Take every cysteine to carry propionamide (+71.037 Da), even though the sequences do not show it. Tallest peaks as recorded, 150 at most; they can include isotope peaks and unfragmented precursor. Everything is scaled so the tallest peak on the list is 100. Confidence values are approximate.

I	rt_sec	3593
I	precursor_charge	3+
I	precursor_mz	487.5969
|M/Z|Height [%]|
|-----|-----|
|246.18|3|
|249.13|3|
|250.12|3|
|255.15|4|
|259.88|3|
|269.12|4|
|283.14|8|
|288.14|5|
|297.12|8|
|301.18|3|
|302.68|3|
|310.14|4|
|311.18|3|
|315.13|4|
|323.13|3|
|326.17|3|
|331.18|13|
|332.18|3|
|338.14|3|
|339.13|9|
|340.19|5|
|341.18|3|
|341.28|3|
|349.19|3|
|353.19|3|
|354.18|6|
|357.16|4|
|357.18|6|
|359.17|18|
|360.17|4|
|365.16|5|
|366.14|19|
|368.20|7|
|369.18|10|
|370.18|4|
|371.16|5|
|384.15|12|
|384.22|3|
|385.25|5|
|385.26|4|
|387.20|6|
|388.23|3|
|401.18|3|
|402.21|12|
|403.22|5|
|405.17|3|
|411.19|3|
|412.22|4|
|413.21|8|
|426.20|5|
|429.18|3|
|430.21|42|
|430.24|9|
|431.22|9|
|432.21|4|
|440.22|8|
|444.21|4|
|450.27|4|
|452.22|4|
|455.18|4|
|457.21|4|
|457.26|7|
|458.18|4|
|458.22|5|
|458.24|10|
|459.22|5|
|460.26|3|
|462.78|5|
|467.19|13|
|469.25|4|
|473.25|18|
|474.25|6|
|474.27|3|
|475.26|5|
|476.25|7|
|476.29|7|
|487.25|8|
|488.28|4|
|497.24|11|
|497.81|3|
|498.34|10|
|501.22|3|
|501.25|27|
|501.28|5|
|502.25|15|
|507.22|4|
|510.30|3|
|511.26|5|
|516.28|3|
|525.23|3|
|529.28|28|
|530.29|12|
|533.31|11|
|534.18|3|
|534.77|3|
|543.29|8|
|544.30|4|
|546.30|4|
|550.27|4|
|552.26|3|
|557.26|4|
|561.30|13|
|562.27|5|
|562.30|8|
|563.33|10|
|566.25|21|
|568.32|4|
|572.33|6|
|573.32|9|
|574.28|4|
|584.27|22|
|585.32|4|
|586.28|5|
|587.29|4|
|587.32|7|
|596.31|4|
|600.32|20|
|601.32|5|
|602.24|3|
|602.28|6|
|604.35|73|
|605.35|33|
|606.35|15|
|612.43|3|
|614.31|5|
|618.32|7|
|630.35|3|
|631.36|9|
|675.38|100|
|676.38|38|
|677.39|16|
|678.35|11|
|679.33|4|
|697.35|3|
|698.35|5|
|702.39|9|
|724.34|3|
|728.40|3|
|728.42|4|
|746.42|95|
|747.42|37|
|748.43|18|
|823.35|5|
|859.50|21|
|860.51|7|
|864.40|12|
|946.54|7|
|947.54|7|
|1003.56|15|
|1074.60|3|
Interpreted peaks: 246.18 (y2); 450.27 (y4); 533.31 (y5); 604.35 (y6); 302.68 (y6++); 675.38 (y7); 746.42 (y8); 859.50 (y9); 946.54 (y10); 1003.56 (y11); 1074.60 (y12); 458.22 (b5); 602.28 (b7); 516.28 (y5-NH3); 587.32 (y6-NH3); 728.42 (y8-H2O); 369.18 (b4-H2O); 440.22 (b5-H2O); 497.24 (b6-H2O); 584.27 (b7-H2O); 697.35 (b8-H2O); 283.14 (internal AAT(-18.01)G); 288.14 (internal T(-18.01)GF); 315.13 (internal EGAG); 357.18 (internal VEGA); 359.17 (internal AT(-18.01)GF); 387.20 (internal T(-18.01)GFV); 360.17 (internal AT(-18.01)GF isotope); 605.35 (y6 isotope); 606.35 (y6 2nd isotope); 676.38 (y7 isotope); 677.39 (y7 2nd isotope); 747.42 (y8 isotope); 748.43 (y8 2nd isotope); 860.51 (y9 isotope); 947.54 (y10 isotope)
Proposed sequence: TVEGAGSIAAAT(-18.01)GFVK
Estimated probability: 90%
Other candidates: -
Modified residues: dehydration on T12
Molecular formula: C65H105N17O21
Monoisotopic mass: 1459.7671 Da
Backbone bonds with an ion: 10 of 15
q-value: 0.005
Precursor neutral mass: 1459.769 Da
Order not shown by the fragments: T1-G4, G13-F14, V15-K16

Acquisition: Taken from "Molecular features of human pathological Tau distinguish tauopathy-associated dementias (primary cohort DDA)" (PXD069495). Derived from Homo sapiens. The sample: material: cerebral cortex; clinical group: Alzheimer disease; extract: sarkosyl-insoluble fraction. Digestion enzyme: trypsin. Which instrument? timsTOF Pro.